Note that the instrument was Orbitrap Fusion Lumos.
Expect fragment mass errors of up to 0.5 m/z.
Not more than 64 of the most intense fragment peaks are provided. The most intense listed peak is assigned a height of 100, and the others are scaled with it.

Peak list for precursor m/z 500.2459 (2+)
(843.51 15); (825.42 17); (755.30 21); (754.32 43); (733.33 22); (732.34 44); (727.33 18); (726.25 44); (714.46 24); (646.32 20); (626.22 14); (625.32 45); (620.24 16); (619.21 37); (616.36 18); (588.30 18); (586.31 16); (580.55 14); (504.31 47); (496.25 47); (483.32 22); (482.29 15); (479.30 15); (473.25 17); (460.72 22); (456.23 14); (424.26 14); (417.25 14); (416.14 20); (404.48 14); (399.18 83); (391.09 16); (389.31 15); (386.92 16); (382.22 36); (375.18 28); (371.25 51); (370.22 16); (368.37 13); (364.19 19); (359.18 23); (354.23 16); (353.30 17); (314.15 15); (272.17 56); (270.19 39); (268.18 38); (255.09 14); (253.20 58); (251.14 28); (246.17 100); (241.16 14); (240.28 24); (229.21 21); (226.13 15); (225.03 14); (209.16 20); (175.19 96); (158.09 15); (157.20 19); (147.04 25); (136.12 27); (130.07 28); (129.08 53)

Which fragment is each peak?
y_1 +R at 175.19; y_2 +A at 246.17; y_3 +E at 375.18; y_4 +E at 504.31; y_5 +D at 619.21; y_6 +L at 732.34; b_2 +(-17.03)-QR at 268.18; b_4 +LD at 496.25; b_5 +E at 625.32; b_6 +E at 754.32; b_7 +A at 825.42; b_2-NH3 at 251.14; b_3-NH3 at 364.19; a_3 at 353.30; y_5 iso1 at 620.24; b_5 iso1 at 626.22; y_6 iso1 at 733.33; b_6 iso1 at 755.30

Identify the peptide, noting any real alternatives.
(-17.03)-QRLDEEAR, 99%

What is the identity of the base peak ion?
The annotation at m/z 246.17 is y_2, which stands for the last 2 residues (AR), charge 1+.

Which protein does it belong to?
Neurofilament heavy polypeptide (Nefh, P19246), residues 181 to 188.